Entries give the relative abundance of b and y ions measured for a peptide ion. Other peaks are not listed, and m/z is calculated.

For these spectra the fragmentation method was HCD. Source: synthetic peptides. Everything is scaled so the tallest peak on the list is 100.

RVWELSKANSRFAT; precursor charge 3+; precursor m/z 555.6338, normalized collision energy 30
* 120.066 ... 16 = y1
* 286.153 ... 3 = b4++
* 386.211 ... 3 = b6++
* 442.256 ... 9 = b3
* 447.743 ... 28 = y8++
* 485.777 ... 31 = b8++
* 491.259 ... 22 = y9++
* 542.799 ... 6 = b9++
* 547.801 ... 22 = y10++
* 571.299 ... 75 = b4
* 581.304 ... 22 = y5
* 664.365 ... 3 = b11++
* 684.383 ... 50 = b5
* 695.347 ... 62 = y6
* 705.362 ... 6 = y12++
* 766.384 ... 100 = y7
* 771.415 ... 62 = b6
* 773.418 ... 19 = b13++
* 894.479 ... 12 = y8
* 899.510 ... 9 = b7
* 981.511 ... 9 = y9

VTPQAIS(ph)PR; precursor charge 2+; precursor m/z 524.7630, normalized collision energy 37
* 175.119 ... 17 = y1
* 201.123 ... 21 = b2
* 272.172 ... 100 = y2
* 424.705 ... 21 = y7++
* 439.170 ... 7 = y3
* 552.254 ... 5 = y4
* 623.291 ... 23 = y5
* 848.403 ... 13 = y7

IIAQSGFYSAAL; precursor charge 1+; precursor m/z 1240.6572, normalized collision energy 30
* 203.139 ... 15 = y2
* 227.175 ... 100 = b2
* 298.213 ... 46 = b3
* 361.208 ... 6 = y4
* 426.271 ... 46 = b4
* 513.303 ... 31 = b5
* 570.325 ... 32 = b6
* 717.393 ... 51 = b7
* 815.393 ... 6 = y8
* 880.456 ... 25 = b8
* 943.452 ... 6 = y9
* 967.488 ... 9 = b9
* 1038.526 ... 11 = b10
* 1109.563 ... 10 = b11

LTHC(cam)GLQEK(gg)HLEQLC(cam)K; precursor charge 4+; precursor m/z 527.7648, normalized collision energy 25
* 147.113 ... 7 = y1
* 215.139 ... 12 = b2
* 285.129 ... 2 = b5++
* 307.143 ... 9 = y2
* 341.671 ... 6 = b6++
* 352.198 ... 5 = b3
* 395.710 ... 7 = y6++
* 405.700 ... 7 = b7++
* 420.228 ... 3 = y3
* 440.216 ... 4 = b10+++
* 464.239 ... 8 = y7++
* 470.221 ... 8 = b8++
* 476.242 ... 5 = y10+++
* 520.924 ... 4 = b12+++
* 548.286 ... 9 = y4
* 569.250 ... 17 = b5
* 585.308 ... 20 = y8++
* 586.287 ... 16 = y13+++
* 631.973 ... 79 = y14+++
* 649.830 ... 36 = y9++
* 654.649 ... 5 = b15+++
* 659.820 ... 11 = b10++
* 665.656 ... 100 = y15+++
* 677.329 ... 13 = y5
* 682.334 ... 17 = b6
* 713.859 ... 28 = y10++
* 790.413 ... 6 = y6
* 798.912 ... 3 = y12++
* 810.393 ... 3 = b7
* 844.912 ... 5 = b13++
* 878.927 ... 12 = y13++
* 939.435 ... 3 = b8